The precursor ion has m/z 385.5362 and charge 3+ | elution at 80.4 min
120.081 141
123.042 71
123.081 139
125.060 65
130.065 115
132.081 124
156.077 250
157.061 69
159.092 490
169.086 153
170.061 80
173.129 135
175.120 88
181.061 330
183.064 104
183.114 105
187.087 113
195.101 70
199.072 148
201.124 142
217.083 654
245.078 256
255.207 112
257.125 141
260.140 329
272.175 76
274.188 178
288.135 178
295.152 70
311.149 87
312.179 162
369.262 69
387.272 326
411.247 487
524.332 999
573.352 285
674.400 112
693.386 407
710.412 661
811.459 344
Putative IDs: {"DEVTWLVRH": "very high, 99%"}
Elemental formula: C52H79N15O15
Calculated mass: 1153.5880 Da
Precursor error: -1.1 ppm
Intensity explained: 65%
Bond coverage: 7 of 8
Taxon: Homo sapiens
Observed mass: 1153.587 Da
Order not shown by the fragments: D1-E2
Labelled peaks: y1+ 156.077; y2+ 312.179; y3+ 411.247; y4+ 524.332; y5+ 710.412; y6+ 811.459; b2+ 245.078; y2-NH3+ 295.152; y5-NH3+ 693.386; a2+ 217.083; internal VT-CO 173.129; internal VT-H2O 183.114; internal VT 201.124; internal TW-CO 260.140; internal TW 288.135; internal LVR 369.262; Imm-W 159.092

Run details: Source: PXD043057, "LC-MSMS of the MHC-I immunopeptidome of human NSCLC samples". The sample was sourced from Homo sapiens. Conditions of this sample: material: lung tumor tissue; clinical group: non-small cell lung carcinoma; extract: MHC class I immunoprecipitation (W6/32), eluted peptides. A protease was not used on the sample before the peptides were measured. Measured on orbitrap.